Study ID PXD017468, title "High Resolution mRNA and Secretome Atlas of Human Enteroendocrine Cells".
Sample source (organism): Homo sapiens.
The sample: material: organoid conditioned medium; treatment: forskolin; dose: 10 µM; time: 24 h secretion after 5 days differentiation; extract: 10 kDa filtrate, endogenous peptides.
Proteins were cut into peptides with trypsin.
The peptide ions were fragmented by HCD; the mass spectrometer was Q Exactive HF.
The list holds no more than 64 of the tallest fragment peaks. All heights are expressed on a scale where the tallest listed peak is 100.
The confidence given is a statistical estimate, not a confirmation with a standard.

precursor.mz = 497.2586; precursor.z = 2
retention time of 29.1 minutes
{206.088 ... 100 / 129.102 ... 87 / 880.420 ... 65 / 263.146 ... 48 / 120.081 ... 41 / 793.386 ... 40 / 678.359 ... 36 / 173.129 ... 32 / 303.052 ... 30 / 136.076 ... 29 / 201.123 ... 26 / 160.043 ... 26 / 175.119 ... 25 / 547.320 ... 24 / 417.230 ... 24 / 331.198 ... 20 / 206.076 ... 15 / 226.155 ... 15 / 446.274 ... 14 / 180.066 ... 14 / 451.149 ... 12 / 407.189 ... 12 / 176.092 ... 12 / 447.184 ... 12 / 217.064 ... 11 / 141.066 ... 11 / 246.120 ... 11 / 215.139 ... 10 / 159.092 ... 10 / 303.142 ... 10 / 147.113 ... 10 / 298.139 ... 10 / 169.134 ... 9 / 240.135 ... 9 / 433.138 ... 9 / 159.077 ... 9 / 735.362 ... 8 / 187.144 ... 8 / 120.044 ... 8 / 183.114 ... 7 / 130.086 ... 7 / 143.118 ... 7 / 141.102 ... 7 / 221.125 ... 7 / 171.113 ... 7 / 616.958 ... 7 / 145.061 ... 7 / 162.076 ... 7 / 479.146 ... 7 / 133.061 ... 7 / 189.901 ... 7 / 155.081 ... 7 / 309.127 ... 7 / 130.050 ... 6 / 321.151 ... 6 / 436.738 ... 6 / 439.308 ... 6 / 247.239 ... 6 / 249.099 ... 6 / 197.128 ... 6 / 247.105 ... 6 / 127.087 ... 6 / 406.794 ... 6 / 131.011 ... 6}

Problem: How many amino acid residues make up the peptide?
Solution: 9 residues in total.

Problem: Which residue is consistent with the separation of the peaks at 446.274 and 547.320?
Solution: Spacing 101.046 -> threonine (T), residue mass 101.048.

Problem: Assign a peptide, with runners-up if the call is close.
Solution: ISDMTSIAR
Reliability: near certain
Lower-ranked matches: none close

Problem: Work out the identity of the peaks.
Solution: 175.119: y1, 446.274: y4, 547.320: y5, 678.359: y6, 793.386: y7, 880.420: y8, 201.123: b2, 183.114: b2-H2O, 298.139: b3-H2O, 173.129: a2

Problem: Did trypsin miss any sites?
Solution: None.

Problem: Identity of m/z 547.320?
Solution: The signal at m/z 547.320 corresponds to y5, namely the last 5 residues (TSIAR), charge 1+.